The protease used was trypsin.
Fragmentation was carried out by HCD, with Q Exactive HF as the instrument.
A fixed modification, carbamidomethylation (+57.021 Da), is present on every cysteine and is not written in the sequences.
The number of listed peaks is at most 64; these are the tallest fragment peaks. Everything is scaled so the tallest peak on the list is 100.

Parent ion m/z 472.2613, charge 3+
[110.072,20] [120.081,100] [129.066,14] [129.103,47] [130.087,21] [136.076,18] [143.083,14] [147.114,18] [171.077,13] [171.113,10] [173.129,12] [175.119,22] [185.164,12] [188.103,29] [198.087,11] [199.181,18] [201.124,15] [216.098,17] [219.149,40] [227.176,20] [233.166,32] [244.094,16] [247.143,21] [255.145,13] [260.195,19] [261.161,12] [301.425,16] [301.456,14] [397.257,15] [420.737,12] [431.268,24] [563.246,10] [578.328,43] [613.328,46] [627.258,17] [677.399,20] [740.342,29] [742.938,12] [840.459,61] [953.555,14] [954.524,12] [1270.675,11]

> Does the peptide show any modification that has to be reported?
No, nothing to report.

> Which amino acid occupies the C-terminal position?
Residue: lysine (K).

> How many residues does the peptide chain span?
Residues: 13.

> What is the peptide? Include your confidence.
* NTVFLGGLTDHLK (0.99)

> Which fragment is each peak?
147.114 -> y1 | 260.195 -> y2 | 397.257 -> y3 | 613.328 -> y5 | 840.459 -> y8 | 420.737 -> y8^2+ | 953.555 -> y9 | 216.098 -> b2 | 129.103 -> y1-H2O | 130.087 -> y1-NH3 | 198.087 -> b2-H2O | 188.103 -> a2 | 171.113 -> int LG | 173.129 -> int TV-CO | 201.124 -> int TV | 219.149 -> int VF-CO | 233.166 -> int FL-CO | 247.143 -> int VF | 261.161 -> int FL | 110.072 -> H immonium | 120.081 -> F immonium

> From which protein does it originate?
glutamine--fructose-6-phosphate transaminase (isomerizing) (gfpt2, Q3S343), residues 349 to 361.

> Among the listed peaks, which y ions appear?
y1, y2, y3, y5, y8 and y9.

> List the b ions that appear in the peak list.
b2.